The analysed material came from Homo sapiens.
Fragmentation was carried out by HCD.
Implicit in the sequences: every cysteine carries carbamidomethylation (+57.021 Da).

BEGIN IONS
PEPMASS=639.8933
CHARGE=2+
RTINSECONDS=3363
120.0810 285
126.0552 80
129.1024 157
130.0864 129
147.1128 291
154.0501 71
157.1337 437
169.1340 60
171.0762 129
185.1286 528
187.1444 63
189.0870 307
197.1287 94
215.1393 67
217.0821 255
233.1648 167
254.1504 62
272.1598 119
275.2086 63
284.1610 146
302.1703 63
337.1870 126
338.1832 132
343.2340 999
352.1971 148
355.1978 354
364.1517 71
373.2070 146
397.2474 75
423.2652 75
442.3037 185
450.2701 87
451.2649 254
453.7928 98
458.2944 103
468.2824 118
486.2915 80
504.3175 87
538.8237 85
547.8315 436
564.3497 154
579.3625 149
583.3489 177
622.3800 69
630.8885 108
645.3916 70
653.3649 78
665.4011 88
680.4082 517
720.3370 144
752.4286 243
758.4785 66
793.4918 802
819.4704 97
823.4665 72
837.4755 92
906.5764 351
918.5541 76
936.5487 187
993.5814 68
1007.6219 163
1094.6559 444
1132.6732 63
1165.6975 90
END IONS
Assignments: y1-H2O = 129.1024, y1-NH3 = 130.0864, y1 = 147.1128, a2 = 157.1337, int VP-CO = 169.1340, int ST-H2O = 171.0762, b2 = 185.1286, int TI-CO = 187.1444, int ST = 189.0870, int VP = 197.1287, int TI = 215.1393, b3-H2O = 254.1504, b3 = 272.1598, int STI-H2O = 284.1610, int STI = 302.1703, int THV = 338.1832, y3 = 343.2340, int LTH = 352.1971, b4-H2O = 355.1978, b4 = 373.2070, y7(2+) = 397.2474, y4 = 442.3037, int LTHV = 451.2649, y8(2+) = 453.7928, a5 = 458.2944, b5-H2O = 468.2824, b5 = 486.2915, y9(2+) = 504.3175, y10-H2O(2+) = 538.8237, y10(2+) = 547.8315, y5 = 579.3625, y11(2+) = 583.3489, p-H2O(2+) = 630.8885, y6 = 680.4082, y7 = 793.4918, b8-H2O = 819.4704, b8 = 837.4755, y8 = 906.5764, b9 = 936.5487, y9 = 1007.6219, y10 = 1094.6559, b11 = 1132.6732, y11 = 1165.6975
Possible identities:
- LASTILTHVPVK: near certain
PTMs: none; Precursor error: +1.0 ppm; Share of listed intensity explained: 79%; Bond coverage: 10 of 11; Organism: Homo sapiens; Observed mass: 1277.772 Da; Residues the ladder does not order: P10-V11